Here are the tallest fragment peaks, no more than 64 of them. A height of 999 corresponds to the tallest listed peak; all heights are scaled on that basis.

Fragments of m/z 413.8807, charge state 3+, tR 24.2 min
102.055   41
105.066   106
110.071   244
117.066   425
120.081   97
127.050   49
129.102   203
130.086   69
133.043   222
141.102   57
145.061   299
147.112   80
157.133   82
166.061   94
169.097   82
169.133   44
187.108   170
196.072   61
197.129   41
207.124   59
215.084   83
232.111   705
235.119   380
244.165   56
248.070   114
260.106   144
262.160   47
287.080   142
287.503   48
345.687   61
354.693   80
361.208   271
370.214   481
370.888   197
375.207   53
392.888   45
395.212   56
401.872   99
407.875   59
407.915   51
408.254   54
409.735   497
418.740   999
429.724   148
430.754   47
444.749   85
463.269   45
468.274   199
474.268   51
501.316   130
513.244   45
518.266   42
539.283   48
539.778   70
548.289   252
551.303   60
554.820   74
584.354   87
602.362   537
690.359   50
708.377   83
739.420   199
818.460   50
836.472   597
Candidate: GSC[+57.0215]VPHTTRPK - very high
PTMs: carbamidomethylation on C3 | Elemental formula: C51H86N18O16S | Calculated monoisotopic mass: 1238.6190 Da | Mass error: +1.0 ppm | Bond coverage: 8 of 10 | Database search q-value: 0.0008 | Peptide ends: one end was not made by the enzyme
Ions assigned: 110.071 imm. H, 117.066 a2, 127.050 b2-H2O, 129.102 y1-H2O, 130.086 y1-NH3, 133.043 imm. C(cam), 145.061 b2, 147.112 y1, 169.133 internal VP-CO, 197.129 internal VP, 207.124 internal PH-CO, 232.111 internal C[+57.0215]V-CO, 235.119 internal PH, 244.165 y2, 248.070 internal SC[+57.0215], 260.106 internal C[+57.0215]V, 287.080 b3-H2O, 361.208 y6-H2O^2+, 370.214 y6^2+, 407.875 precursor-H2O^3+, 409.735 y7-H2O^2+, 418.740 y7^2+, 468.274 y8^2+, 501.316 y4, 539.283 y9-H2O^2+, 539.778 y9-NH3^2+, 548.289 y9^2+, 584.354 y5-H2O, 602.362 y5, 739.420 y6, 818.460 y7-H2O, 836.472 y7

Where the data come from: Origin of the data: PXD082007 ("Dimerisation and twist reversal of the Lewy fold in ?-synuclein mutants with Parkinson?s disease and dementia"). The sample is from Homo sapiens. Sarkosyl-insoluble pellets dissolved in hexafluoroisopropanol, dried, reduced/alkylated in urea, digested with Lys-C then trypsin, desalted on C18/Poros R3 stage tips; label-free LC-MS/MS on Q Exactive Plus Orbitrap. Conditions of this sample: material: brain; extract: sarkosyl-insoluble fraction; method: label-free LC-MS/MS, Q Exactive Plus. Cleavage enzyme: trypsin. Precursor fragmentation: HCD.